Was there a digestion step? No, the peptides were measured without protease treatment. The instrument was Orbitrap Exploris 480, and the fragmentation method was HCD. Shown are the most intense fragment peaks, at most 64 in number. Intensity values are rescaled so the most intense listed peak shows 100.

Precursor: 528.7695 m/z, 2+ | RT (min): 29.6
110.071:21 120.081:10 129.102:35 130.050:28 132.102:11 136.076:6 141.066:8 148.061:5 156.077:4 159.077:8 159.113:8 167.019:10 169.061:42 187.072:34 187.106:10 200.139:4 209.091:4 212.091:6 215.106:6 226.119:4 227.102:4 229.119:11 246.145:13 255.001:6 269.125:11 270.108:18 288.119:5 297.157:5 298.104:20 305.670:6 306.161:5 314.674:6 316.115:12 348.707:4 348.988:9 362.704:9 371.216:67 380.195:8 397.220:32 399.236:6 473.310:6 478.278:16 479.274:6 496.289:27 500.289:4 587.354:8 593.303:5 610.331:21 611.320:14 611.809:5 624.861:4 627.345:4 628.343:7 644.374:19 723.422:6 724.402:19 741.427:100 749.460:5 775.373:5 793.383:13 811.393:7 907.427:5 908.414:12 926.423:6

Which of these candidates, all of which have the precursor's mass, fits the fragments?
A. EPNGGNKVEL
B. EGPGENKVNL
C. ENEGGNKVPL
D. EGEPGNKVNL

Candidate D: EGEPGNKVNL. The number of matched b and y ions is 2 for A, 6 for B, 1 for C and 10 for D.

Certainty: 0.99
Labelled peaks: {"132.10": "y1", "159.08": "a2", "169.06": "b2-18", "187.07": "b2", "209.09": "EP-18 internal", "227.10": "EP internal", "229.12": "y2-17", "246.15": "y2", "269.13": "PGN internal", "288.12": "a3", "298.10": "b3-18", "316.12": "b3", "362.70": "y7-17^2+", "371.22": "y7^2+", "397.22": "PGNK internal", "399.24": "GNKV internal", "473.31": "y4", "496.29": "PGNKV internal", "587.35": "y5", "610.33": "PGNKVN internal", "627.35": "y6-17", "644.37": "y6", "724.40": "y7-17", "741.43": "y7", "793.38": "b8-18", "811.39": "b8", "907.43": "b9-18", "908.41": "b9-17"}